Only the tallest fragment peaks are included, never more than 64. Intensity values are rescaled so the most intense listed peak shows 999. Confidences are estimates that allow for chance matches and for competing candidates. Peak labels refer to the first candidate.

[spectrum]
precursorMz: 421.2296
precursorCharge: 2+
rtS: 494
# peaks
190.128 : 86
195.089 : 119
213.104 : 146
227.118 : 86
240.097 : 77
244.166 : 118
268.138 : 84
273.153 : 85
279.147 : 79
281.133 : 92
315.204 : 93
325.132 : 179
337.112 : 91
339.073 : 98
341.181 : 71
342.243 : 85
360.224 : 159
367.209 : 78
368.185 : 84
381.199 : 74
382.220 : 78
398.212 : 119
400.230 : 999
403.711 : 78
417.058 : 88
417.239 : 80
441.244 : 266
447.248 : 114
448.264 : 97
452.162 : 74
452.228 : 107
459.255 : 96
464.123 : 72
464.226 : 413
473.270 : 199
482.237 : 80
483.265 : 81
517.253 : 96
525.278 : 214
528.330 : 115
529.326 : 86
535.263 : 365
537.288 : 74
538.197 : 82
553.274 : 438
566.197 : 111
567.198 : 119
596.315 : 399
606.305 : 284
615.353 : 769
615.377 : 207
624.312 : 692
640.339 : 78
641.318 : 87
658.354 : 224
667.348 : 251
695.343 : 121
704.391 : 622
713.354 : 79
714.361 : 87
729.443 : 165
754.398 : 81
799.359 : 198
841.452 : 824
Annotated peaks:
b(2)+ 195.089
b(6)-H2O++ 268.138
y(4)+ 360.224
y(5)+ 447.248
b(5)-H2O+ 464.226
b(5)+ 482.237
a(6)+ 525.278
b(6)-H2O+ 535.263
b(6)+ 553.274
a(7)+ 596.315
b(7)-H2O+ 606.305
b(7)+ 624.312
a(8)+ 667.348
b(8)+ 695.343
y(8)+ 704.391
precursor+ 841.452
Assignment: HGSISAAAK
Confidence in the match: near certain
Competing matches: none close
Mods: none
Elemental formula: C35H60N12O12
Theoretical neutral mass: 840.4454 Da
Precursor error: -0.9 ppm
Cleavages seen: 7 of 8
Taxon: Caulobacter vibrioides
Residues the ladder does not order: S3-I4

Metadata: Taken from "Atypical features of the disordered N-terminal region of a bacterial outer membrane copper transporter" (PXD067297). Biological source: Caulobacter vibrioides NA1000. Sample conditions: strain: NA1000; medium: PYE. The sample was digested using trypsin. Data acquired on timsTOF Pro.